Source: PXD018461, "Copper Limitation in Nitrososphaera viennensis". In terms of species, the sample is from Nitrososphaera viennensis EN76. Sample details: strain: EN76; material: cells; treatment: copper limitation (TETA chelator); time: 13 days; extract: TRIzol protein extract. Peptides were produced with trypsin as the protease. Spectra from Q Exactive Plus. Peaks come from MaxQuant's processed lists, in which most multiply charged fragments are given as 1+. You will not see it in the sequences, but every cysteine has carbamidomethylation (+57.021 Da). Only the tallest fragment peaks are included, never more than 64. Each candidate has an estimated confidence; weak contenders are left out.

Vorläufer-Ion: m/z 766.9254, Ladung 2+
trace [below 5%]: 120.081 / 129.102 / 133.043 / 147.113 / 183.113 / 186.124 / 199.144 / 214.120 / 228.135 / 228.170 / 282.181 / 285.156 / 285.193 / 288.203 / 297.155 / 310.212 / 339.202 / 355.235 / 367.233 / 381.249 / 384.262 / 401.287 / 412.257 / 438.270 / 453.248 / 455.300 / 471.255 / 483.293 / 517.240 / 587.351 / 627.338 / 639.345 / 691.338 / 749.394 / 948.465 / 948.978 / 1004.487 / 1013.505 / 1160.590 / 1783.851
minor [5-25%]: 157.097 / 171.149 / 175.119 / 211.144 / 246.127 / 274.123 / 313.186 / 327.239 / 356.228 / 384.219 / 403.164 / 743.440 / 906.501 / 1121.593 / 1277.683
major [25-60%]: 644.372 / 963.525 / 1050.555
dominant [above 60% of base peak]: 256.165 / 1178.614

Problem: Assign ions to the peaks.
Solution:
175.119  y1 +R
288.203  y2 +L
401.287  y3 +L
587.351  y5 +GE
644.372  y6 +G
743.440  y7 +V
906.501  y8 +Y
963.525  y9 +G
1050.555  y10 +S
1121.593  y11 +A
1178.614  y12 +G
1277.683  y13 +V
639.345  y13^2
157.097  b2 +VG
256.165  b3 +V
355.235  b4 +V
412.257  b5 +G
483.293  b6 +A
384.262  y3-NH3
129.102  a2
228.170  a3
327.239  a4
455.300  a6
171.149  VV-CO internal
199.144  VV internal
214.120  VGG internal
228.135  VGA internal
313.186  GVVG internal

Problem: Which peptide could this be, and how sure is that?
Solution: VGVVGASGYVGGELLR
Match confidence: almost certain, 99%